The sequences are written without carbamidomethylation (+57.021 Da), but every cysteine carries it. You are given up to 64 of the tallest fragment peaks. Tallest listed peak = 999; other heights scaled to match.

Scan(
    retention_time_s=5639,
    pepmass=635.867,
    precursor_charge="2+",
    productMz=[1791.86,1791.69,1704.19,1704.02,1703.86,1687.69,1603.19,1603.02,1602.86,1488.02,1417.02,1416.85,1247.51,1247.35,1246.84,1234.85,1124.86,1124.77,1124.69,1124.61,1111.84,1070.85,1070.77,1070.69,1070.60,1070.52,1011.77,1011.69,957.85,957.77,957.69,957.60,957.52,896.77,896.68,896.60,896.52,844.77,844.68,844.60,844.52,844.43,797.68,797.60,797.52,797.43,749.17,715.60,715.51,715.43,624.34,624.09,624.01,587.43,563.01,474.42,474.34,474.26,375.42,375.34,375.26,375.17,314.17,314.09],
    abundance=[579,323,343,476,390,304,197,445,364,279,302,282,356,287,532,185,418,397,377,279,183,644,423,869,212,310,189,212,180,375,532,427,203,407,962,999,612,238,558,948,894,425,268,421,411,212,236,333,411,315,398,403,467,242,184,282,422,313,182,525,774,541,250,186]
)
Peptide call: AELLEQLVDIK
How sure: good
Other candidates: n/a
Modifications: none; Formula: C57H99N13O19; Monoisotopic mass: 1269.7180 Da; Intensity explained: 25%; Cleavages seen: 9 of 10
What each peak is: 375.26 [y3], 474.34 [y4], 587.43 [y5], 715.51 [y6], 844.60 [y7], 957.69 [y8], 1070.69 [y9], 314.17 [b3], 797.60 [b7], 896.60 [b8], 1011.69 [b9], 1124.77 [b10]

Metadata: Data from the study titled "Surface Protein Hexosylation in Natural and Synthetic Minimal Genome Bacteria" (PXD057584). Species listed for the study: Mycoplasmoides genitalium G37 and Mycoplasma mycoides subsp. capri str. GM12. The study tests whether the surface protein hexosylation system, which uses hexoses cleaved from exogenous oligosaccharides, is conserved in minimal-genome mycoplasmas, including the synthetic minimal bacterium JCVI-Syn3A. Membrane-enriched proteins were digested and analysed by LC-MS/MS to find hexosylated peptides and sites. The sample: strain: JCVI-Syn3A; material: membrane-enriched cell fraction; genotype: synthetic minimal genome; medium: SP4 medium with 3 mg/mL maltose; time: stationary phase; extract: trypsin/Lys-C digest, C18 cleanup. The sample was digested using trypsin. These spectra were measured on LTQ Orbitrap Velos Pro. Fragment masses are of low resolution, good to about 0.5 m/z.